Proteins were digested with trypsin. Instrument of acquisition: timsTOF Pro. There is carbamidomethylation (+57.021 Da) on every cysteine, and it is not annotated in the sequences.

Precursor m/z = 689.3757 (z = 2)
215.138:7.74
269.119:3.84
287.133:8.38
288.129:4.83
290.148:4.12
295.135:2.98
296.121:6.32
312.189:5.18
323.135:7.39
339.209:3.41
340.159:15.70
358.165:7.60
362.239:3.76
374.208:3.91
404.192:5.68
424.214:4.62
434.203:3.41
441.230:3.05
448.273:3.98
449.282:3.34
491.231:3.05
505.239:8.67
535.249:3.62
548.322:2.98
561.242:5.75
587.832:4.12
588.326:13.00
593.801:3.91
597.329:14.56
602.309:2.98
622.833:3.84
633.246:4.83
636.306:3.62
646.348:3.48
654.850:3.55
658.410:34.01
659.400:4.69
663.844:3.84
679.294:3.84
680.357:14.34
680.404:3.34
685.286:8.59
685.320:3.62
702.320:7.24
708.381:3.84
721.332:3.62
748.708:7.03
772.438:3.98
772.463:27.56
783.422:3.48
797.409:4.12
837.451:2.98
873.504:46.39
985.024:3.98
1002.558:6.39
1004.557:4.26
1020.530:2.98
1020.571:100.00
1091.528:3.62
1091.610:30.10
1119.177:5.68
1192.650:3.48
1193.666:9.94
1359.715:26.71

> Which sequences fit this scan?
ANTAFTNPISTLK - 0.99

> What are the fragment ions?
  215.138 TL internal
  287.133 b3
  340.159 b4-H2O
  434.203 NTAF internal
  448.273 y4
  505.239 b5
  587.832 y11-H2O²⁺
  588.326 y11-NH3²⁺
  658.410 y6
  680.357 precursor-H2O²⁺
  702.320 b7-H2O
  772.463 y7
  873.504 y8
  1002.558 y9-H2O
  1020.571 y9
  1091.610 y10
  1192.650 y11

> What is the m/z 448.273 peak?
The identity of the m/z 448.273 peak is y4: the last 4 residues (STLK), charge 1+.

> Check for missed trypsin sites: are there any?
None present.

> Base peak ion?
The ion y9 accounts for m/z 1020.571: the last 9 residues (FTNPISTLK), charge 1+.

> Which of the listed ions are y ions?
y4, y6, y7, y8, y9, y10 and y11.